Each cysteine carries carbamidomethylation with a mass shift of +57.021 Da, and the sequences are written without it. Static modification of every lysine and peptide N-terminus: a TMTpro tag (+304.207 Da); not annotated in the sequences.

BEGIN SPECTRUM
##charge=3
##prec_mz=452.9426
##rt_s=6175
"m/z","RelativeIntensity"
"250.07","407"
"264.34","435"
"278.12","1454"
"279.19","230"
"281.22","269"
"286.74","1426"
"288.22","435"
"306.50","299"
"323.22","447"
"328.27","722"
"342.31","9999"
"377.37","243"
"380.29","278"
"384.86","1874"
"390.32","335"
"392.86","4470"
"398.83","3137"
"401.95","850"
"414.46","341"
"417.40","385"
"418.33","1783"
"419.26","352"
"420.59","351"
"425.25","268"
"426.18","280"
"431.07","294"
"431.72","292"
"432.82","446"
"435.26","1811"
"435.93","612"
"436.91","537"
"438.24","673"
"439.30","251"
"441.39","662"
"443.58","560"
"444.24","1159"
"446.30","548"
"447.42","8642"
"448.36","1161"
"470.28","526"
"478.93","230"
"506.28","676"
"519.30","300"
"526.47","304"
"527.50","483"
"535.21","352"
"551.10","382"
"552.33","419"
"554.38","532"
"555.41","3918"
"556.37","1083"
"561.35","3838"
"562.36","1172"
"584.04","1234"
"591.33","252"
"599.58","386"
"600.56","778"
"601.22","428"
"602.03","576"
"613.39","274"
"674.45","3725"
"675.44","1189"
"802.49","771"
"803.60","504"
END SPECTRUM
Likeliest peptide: LHQILCLR (0.99)
Formula: C54[13C]7H106N16[15N]2O14S; Calculated monoisotopic mass: 1355.8032 Da; Precursor error: +2.0 ppm; Intensity explained: 48%; Bonds covered: 5 of 7; Protein match: Paired amphipathic helix protein Sin3a (SIN3A, Q96ST3); Protein positions: 898-905; Organism: Homo sapiens; Residues whose order the peaks leave open: L5-C6, L7-R8
Marked peaks: b2^2 278.12, y4^2 281.22, y2 288.22, b3^2 342.31, b4^2 398.83, y6^2 401.95, b1 418.33, b1 iso1 419.26, y7^2 470.28, b2 555.41, b2 iso1 556.37, y4 561.35, y4 iso1 562.36, y5 674.45, y5 iso1 675.44, y6 802.49, y6 iso1 803.60

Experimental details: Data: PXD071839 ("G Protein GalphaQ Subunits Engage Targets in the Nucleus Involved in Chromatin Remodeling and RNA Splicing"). Species of origin: Homo sapiens. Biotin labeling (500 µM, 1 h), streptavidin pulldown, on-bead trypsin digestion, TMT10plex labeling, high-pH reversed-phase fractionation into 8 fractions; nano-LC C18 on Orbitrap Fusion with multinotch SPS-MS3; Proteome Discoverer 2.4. Sample conditions: strain: HEK293A; material: cells; extract: streptavidin pulldown of biotinylated proteins; multiplexed conditions: Galphaq(Q209L)-TurboID, Galphaq(wild type)-TurboID, TurboID-CaaX control. Protease for the digest: trypsin. Peptides were fragmented with CID and the spectra were recorded on Orbitrap Fusion. Fragment m/z values are accurate only to about 0.5.